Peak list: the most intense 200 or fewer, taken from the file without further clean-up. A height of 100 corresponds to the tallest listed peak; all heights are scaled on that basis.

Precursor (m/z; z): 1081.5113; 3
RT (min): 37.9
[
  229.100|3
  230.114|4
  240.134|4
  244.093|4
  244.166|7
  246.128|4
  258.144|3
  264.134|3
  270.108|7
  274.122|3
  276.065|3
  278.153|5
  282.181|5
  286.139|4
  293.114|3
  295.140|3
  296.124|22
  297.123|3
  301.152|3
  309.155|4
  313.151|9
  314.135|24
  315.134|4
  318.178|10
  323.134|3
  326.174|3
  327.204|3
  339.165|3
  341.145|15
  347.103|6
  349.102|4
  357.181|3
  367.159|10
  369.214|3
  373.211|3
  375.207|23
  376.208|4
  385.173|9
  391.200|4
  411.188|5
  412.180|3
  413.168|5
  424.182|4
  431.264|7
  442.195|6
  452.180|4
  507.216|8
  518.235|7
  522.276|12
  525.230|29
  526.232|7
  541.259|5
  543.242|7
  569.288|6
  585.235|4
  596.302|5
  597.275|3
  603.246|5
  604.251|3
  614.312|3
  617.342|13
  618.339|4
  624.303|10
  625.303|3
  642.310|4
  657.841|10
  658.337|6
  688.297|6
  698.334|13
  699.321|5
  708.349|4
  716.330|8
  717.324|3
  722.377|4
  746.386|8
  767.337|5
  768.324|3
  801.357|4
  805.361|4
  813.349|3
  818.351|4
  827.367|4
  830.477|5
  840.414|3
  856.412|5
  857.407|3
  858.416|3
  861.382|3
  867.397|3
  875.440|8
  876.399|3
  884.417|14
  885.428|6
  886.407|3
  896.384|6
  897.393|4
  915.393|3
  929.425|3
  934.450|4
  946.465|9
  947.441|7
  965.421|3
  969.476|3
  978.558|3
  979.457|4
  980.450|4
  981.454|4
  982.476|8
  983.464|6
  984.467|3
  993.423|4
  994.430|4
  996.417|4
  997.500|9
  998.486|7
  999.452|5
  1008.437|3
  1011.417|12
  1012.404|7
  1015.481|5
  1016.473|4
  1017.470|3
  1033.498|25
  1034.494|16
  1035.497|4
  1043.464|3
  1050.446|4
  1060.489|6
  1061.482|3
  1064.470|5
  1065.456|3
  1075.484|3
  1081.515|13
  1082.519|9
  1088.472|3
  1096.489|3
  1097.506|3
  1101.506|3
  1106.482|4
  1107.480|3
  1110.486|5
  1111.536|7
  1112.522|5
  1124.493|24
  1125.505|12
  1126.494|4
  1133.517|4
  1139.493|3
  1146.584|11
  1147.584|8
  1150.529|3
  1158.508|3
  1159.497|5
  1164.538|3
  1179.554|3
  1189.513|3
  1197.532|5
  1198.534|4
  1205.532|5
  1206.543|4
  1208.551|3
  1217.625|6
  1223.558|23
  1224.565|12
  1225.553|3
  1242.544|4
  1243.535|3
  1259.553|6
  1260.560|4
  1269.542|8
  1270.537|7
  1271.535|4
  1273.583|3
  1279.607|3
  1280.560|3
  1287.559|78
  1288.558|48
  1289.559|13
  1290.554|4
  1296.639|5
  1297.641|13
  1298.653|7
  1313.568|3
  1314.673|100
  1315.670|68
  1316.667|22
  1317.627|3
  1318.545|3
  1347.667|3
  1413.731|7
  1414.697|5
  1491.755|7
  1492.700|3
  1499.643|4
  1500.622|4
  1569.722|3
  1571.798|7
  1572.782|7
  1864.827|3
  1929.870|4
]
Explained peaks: internal-TAG = 230.114; internal-GTV-H2O = 240.134; internal-GTV = 258.144; internal-PAI = 282.181; internal-PDT-H2O = 296.124; y3-NH3 = 301.152; internal-PDT = 314.135; y3 = 318.178; internal-TVPA = 369.214; internal-PDTA = 385.173; y4 = 431.264; internal-PDTAG = 442.195; internal-PDTAGT = 543.242; y5 = 617.342; y12++ = 657.841; y12++ isotope = 658.337; y6 = 746.386; b6 = 767.337; b14-H2O++ = 827.367; b7 = 896.384; b7 isotope = 897.393; b16++ = 915.393; y8 = 946.465; y19-H2O++ = 969.476; b8 = 1011.417; y9-H2O = 1015.481; y9 = 1033.498; y9 isotope = 1034.494; y9 2nd isotope = 1035.497; p+++ = 1081.515; b9-H2O = 1106.482; b9-H2O isotope = 1107.480; b9 = 1124.493; b9 isotope = 1125.505; y10 = 1146.584; y10 isotope = 1147.584; y11 = 1217.625; b10-CH4SO = 1223.558; b10-CH4SO isotope = 1224.565; b10-H2O = 1269.542; b10-H2O isotope = 1270.537; b10-H2O 2nd isotope = 1271.535; b10 = 1287.559; b10 isotope = 1288.558; b10 2nd isotope = 1289.559; b10 3rd isotope = 1290.554; y12-NH3 = 1297.641; y12-NH3 isotope = 1298.653; y12 = 1314.673; y12 isotope = 1315.670; y12 2nd isotope = 1316.667; y13 = 1413.731; b12 = 1499.643; y15 = 1571.798
Sequences that fit: {"KSEM(+15.99)FQEDLYPDTAGTVPAISAEEWLNGK": "confident, 99%"}
Modifications: oxidation on M4
Molecular formula: C143H216N34O50S
Theoretical neutral mass: 3241.5125 Da
Explained intensity: 51%
Bond coverage: 17 of 28
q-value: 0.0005
Order not fixed by the main ion series: K1-Q6, P11-D12, T13-A14, G15-T16, A22-E23, N27-K29

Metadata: The biological material was derived from Trichuris suis. Proteolysis: trypsin. Instrument = Q Exactive.